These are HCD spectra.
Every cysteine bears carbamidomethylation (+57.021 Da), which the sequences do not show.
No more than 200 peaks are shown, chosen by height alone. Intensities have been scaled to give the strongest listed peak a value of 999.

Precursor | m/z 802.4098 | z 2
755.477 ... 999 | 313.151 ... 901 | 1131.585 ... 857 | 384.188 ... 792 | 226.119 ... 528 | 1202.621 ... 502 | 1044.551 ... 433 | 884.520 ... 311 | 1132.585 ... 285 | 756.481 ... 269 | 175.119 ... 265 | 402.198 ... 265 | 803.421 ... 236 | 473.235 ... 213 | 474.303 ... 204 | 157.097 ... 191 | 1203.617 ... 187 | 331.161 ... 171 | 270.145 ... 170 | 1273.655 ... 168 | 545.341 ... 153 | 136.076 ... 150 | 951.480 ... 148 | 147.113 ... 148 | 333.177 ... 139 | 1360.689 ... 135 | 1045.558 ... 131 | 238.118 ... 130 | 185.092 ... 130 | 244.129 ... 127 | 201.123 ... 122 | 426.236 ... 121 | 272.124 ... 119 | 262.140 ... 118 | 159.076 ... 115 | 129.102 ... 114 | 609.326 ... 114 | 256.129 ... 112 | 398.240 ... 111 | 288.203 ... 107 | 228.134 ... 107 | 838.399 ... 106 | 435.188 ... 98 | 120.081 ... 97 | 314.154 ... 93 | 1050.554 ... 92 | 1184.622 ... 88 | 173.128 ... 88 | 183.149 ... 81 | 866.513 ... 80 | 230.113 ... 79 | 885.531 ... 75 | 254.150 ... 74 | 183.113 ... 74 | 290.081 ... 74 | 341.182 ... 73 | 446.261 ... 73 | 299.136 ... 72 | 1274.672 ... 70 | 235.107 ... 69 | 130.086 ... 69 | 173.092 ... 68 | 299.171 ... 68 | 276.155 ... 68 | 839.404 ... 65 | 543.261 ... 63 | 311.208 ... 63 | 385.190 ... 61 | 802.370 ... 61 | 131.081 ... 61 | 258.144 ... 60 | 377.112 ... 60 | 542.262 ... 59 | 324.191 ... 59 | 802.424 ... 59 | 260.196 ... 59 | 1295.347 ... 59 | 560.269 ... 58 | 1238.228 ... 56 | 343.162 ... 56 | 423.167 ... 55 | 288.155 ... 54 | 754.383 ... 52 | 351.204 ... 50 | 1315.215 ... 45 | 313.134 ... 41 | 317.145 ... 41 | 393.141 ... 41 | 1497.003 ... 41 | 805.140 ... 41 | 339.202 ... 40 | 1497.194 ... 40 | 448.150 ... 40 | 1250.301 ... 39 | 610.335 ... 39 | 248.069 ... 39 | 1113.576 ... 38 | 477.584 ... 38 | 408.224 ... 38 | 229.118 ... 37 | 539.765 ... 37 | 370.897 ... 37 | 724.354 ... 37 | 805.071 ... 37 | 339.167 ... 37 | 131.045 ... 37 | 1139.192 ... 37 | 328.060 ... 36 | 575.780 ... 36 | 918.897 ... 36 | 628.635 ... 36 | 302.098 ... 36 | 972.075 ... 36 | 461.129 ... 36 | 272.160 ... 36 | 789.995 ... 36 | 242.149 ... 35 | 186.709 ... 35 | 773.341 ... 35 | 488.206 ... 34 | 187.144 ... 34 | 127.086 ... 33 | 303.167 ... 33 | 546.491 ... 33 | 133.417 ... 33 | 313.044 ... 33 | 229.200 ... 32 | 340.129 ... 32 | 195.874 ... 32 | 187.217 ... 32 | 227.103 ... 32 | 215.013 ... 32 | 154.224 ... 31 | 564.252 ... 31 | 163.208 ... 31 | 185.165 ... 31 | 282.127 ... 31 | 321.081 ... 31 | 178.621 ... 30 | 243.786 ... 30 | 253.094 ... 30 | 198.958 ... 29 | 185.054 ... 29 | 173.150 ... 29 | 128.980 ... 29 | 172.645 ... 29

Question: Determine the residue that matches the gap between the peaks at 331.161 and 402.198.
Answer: The difference is 71.037, which corresponds to alanine (A), residue mass 71.037.

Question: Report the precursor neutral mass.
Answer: Multiplying (m/z − 1.00728) by 2 gives a neutral mass of 1602.805 Da.

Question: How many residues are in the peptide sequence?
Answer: It contains 15 residues.

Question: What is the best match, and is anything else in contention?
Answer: [+43.0058]-SLSAASCEPLASVLR, 99%

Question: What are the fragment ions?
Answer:
755.477  y7
313.151  b3-H2O
1131.585  y10
384.188  b4-H2O
226.119  b2-H2O
1202.621  y11
1044.551  y9
884.520  y8
1132.585  y10 M+1
756.481  y7 M+1
175.119  y1
402.198  b4
473.235  b5
474.303  y4
1203.617  y11 M+1
331.161  b3
1273.655  y12
545.341  y5
1360.689  y13
1045.558  y9 M+1
244.129  b2
201.123  int LS
159.076  int SA
288.203  y2
314.154  b3-H2O M+1
173.128  int LS-CO
866.513  y8-H2O
230.113  int SAA
885.531  y8 M+1
254.150  int LSA-H2O
183.113  int LS-H2O
290.081  int CE
385.190  b4-H2O M+1
131.081  int SA-CO
258.144  int ASV
377.112  int SCE
542.262  b6-H2O
560.269  b6
317.145  int SAAS
448.150  int ASCE
248.069  int SC
1113.576  y10-H2O
131.045  b1
272.160  int LSA
303.167  a3
227.103  int EP

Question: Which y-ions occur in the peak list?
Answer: y1, y2, y4, y5, y7, y8, y9, y10, y11, y12 and y13.

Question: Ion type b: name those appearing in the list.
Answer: b1, b2, b3, b4, b5 and b6.

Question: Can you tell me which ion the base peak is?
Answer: m/z 755.477 is identified as y7, representing the last 7 residues (PLASVLR), charge 1+.